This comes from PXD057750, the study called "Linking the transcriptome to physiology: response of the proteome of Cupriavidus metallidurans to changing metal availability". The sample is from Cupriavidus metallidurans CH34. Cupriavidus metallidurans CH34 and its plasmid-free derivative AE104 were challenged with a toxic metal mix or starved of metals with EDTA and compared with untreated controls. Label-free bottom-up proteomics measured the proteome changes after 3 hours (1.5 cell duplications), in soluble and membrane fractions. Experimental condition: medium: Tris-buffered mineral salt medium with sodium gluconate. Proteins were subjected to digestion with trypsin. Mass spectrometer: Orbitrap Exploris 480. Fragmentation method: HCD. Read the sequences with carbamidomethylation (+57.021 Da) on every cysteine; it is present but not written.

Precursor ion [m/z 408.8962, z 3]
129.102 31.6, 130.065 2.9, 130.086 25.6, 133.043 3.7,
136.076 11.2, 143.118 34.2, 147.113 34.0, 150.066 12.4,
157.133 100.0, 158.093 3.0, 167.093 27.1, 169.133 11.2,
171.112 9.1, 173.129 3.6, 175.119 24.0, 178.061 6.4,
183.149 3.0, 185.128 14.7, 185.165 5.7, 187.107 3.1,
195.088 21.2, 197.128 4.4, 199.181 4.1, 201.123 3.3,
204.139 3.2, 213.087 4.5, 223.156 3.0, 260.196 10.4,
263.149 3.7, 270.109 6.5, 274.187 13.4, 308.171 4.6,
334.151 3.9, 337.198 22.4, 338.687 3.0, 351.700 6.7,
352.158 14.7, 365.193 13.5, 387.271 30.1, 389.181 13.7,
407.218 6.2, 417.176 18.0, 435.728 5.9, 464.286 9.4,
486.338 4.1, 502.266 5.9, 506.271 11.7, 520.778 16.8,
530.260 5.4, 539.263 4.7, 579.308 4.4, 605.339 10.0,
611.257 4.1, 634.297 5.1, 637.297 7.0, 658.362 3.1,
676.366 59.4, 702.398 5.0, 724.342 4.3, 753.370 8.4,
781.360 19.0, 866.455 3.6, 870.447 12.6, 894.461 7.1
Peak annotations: 129.102 is y1-H2O | 130.086 is y1-NH3 | 147.113 is y1 | 157.133 is a2 | 185.128 is b2 | 204.139 is y3^2 | 260.196 is y2 | 270.109 is internal PDG | 308.171 is internal IGH | 338.687 is y6^2 | 365.193 is internal GIGH | 407.218 is y7^2 | 417.176 is internal PDGF | 435.728 is y8^2 | 464.286 is y4 | 520.778 is y10^2 | 530.260 is internal PDGFI | 579.308 is y5 | 658.362 is y6-H2O | 676.366 is y6 | 870.447 is y8
Proposed sequence: ALGIGHPDGFIK [99%]
Elemental formula: C57H89N15O15; Calculated mass: 1223.6663 Da; Intensity explained: 49%; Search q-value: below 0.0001; Taxon: Cupriavidus metallidurans; Order taken from the database: A1-L2, G3-I4